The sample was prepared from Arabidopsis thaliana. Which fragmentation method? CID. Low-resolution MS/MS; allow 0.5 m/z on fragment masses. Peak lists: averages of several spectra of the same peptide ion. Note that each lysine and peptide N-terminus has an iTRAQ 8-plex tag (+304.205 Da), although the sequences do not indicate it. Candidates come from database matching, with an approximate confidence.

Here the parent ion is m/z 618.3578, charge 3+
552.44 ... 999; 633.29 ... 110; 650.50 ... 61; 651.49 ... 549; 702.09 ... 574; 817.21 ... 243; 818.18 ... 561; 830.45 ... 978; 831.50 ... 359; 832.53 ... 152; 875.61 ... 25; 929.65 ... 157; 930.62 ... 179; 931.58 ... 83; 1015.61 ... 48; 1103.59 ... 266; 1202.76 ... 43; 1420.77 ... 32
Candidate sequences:
1) IQNGGTEVVEAK	strong
Modified residues: only the fixed ones
Molecular formula: C66[13C]14H137N21[15N]2O26
Calculated monoisotopic mass: 1852.0516 Da
Matched intensity: 47%
Ion assignments:
  552.44 b8^2
  702.09 b11^2
  651.49 y3
  1103.59 b8
  633.29 y3-H2O
  1202.76 b9
  875.61 b6